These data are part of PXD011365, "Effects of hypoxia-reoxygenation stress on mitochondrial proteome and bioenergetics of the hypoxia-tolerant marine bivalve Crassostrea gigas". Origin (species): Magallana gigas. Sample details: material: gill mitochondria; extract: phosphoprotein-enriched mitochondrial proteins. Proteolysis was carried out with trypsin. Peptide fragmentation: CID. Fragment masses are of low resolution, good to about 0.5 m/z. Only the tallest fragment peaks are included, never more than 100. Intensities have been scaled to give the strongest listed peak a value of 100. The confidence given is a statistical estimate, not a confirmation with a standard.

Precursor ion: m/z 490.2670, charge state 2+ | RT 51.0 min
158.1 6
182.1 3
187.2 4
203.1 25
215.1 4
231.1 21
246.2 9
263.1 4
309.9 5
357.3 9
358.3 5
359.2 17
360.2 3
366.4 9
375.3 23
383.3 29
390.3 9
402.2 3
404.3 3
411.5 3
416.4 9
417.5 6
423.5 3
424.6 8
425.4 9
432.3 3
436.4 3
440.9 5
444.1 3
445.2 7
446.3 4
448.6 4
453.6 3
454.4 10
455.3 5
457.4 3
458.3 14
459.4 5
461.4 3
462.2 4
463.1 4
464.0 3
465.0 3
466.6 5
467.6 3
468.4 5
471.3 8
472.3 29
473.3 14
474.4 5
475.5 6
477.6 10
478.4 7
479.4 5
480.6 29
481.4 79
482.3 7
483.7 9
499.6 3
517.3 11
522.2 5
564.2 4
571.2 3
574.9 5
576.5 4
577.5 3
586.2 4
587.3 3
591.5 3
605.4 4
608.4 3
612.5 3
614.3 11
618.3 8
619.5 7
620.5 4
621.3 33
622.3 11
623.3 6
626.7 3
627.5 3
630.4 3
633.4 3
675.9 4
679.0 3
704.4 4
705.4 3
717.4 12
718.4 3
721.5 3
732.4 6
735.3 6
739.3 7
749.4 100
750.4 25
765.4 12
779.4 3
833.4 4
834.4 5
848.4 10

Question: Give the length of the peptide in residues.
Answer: It has 8 residues.

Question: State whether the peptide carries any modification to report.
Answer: No, none to report.

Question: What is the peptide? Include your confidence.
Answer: MVQYTPLK
Confidence: secure, 99%

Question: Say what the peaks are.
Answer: 203.1 is a2, 231.1 is b2, 357.3 is y3, 359.2 is b3, 360.2 is b3+i, 366.4 is y6-H2O^2, 375.3 is y6^2, 458.3 is y4, 459.4 is y4+i, 481.4 is p-H2O^2, 522.2 is b4, 621.3 is y5, 622.3 is y5+i, 732.4 is y6-NH3, 749.4 is y6, 750.4 is y6+i, 833.4 is b7, 848.4 is y7